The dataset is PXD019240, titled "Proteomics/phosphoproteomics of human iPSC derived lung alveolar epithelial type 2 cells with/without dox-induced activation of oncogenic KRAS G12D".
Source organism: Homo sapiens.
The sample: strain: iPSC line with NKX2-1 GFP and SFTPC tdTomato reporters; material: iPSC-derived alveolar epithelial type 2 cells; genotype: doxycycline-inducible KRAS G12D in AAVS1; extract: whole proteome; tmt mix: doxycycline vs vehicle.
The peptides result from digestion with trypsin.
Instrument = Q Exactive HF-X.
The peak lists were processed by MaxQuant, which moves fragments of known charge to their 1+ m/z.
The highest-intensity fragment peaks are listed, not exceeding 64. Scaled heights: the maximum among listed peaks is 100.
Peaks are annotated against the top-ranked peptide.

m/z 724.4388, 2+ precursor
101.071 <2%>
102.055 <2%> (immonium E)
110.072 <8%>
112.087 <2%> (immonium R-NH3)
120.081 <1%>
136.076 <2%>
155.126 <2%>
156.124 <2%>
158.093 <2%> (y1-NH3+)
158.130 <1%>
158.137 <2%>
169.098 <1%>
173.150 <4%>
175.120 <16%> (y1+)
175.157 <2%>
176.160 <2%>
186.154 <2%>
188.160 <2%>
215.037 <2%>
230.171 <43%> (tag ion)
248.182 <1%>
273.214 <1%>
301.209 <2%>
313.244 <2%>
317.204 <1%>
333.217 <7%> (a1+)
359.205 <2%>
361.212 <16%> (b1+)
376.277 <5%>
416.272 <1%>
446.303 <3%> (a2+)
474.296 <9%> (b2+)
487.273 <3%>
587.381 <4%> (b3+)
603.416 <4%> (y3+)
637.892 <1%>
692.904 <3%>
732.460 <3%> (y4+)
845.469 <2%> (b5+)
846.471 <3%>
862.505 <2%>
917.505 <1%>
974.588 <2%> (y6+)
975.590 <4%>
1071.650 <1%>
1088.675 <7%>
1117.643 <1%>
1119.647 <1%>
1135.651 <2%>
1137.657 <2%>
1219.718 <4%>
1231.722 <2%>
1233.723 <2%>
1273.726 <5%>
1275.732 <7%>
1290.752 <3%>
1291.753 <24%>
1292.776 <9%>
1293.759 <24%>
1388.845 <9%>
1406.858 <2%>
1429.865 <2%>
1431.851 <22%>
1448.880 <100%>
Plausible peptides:
1. [TMT6plex]-MIIEEAK[TMT6plex]R	low, 50%
2. [TMT6plex]-MLLEEAK[TMT6plex]R	low, 50%
The sequence fits with Ile and with Leu.
Observed mass: 1446.863 Da